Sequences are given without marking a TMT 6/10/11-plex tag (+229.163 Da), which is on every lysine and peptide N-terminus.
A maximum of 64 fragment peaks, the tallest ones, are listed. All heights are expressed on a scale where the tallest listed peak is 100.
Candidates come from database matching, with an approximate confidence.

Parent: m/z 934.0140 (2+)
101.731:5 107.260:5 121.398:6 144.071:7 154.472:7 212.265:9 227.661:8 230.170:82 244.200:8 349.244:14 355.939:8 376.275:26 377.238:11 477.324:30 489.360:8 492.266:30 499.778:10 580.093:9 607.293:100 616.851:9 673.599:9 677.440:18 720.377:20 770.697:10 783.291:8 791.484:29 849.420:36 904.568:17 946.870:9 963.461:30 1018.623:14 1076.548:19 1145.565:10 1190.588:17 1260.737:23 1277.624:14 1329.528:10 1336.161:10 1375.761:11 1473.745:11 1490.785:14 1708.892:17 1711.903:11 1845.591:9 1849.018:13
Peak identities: 376.275: y1, 477.324: y2, 677.440: y4, 791.484: y5, 904.568: y6, 1260.737: y9, 1375.761: y10, 1490.785: y11, 377.238: b1, 492.266: b2, 607.293: b3, 720.377: b4, 849.420: b5, 963.461: b6, 1076.548: b7, 1190.588: b8, 1277.624: b9, 1473.745: b11-H2O, 349.244: a1, 230.170: intact tag
ID: FDDLENLNSLTK
Estimated confidence: very high, 99%
Could also be: none close
Modifications: only the fixed ones
Theoretical neutral mass: 1866.0140 Da
Matched intensity: 71%
Bond coverage: 11 of 11
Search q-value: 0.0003
Observed mass: 1866.013 Da
Residues the ladder does not order: none

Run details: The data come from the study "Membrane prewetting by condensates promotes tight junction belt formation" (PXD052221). The origin of the sample is Canis lupus familiaris. Recorded for this sample: strain: MDCK-II. Digestion protease: trypsin. Source instrument: Orbitrap Fusion Lumos.